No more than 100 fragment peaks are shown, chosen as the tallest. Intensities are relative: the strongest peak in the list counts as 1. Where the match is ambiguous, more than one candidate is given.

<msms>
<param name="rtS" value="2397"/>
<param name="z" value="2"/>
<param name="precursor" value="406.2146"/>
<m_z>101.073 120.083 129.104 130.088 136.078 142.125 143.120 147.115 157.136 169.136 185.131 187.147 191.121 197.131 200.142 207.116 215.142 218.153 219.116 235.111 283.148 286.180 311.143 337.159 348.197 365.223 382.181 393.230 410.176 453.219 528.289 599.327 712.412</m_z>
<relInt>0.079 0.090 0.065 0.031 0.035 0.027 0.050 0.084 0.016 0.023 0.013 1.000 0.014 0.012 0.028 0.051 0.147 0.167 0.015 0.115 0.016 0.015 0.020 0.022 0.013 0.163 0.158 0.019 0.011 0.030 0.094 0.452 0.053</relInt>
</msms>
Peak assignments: {"imm. F": 120.083, "y_3": 393.230}
Rank 1: EAAFFAR (confidence 0.60)
Neutral mass: 810.415 Da

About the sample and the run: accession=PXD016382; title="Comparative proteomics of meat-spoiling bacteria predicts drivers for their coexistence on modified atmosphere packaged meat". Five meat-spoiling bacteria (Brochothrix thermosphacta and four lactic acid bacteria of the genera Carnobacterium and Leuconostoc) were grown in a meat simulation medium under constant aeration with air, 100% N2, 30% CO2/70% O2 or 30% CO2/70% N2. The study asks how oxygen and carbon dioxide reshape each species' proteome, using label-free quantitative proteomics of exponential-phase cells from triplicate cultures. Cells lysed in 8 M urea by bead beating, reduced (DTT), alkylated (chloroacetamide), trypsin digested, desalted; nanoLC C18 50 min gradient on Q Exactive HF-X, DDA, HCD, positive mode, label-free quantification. The sample: material: bacterial cells; medium: meat simulation medium; time: exponential growth phase. Digest: trypsin. Peptides were fragmented with HCD and the spectra were recorded on Q Exactive HF-X.